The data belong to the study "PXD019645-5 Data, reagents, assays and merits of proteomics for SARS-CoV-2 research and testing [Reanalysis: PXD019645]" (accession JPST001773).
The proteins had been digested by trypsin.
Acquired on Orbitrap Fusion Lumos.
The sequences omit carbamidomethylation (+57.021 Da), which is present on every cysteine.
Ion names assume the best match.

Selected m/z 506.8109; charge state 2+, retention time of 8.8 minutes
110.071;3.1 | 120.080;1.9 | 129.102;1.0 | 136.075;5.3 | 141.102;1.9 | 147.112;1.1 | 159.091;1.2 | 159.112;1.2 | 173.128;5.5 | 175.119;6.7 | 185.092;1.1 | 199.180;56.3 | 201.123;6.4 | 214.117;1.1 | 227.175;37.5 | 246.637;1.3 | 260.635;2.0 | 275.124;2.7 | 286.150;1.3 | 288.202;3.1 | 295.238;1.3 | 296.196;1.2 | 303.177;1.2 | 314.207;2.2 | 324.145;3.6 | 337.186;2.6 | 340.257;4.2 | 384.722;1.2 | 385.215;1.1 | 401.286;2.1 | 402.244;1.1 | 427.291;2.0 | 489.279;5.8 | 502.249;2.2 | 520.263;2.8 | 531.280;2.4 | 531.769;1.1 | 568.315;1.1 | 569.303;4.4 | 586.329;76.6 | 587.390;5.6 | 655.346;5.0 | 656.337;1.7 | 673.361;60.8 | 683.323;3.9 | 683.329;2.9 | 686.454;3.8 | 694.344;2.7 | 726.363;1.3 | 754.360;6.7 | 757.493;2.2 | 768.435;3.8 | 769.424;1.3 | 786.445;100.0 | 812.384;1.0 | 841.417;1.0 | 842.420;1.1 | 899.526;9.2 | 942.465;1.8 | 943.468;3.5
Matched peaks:
173.128	LS-CO internal
175.119	y1+
185.092	SP internal
199.180	a2+
201.123	LS internal
227.175	b2+
286.150	y2-NH3+
296.196	LLS-H2O internal
303.177	y2+
314.207	LLS internal
337.186	y6++
340.257	b3+
384.722	y7-H2O++
385.215	y3-NH3+
402.244	y3+
427.291	b4+
489.279	y4+
568.315	y5-H2O+
569.303	y5-NH3+
586.329	y5+
655.346	y6-H2O+
656.337	y6-NH3+
673.361	y6+
768.435	y7-H2O+
769.424	y7-NH3+
786.445	y7+
899.526	y8+
Ranking:
#1 LLLSPSVQR | 99%
Monoisotopic mass: 1011.6077 Da | Share of listed intensity explained: 83% | Backbone bonds with an ion: 8 of 8 | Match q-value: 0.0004 | Order not fixed by the main ion series: none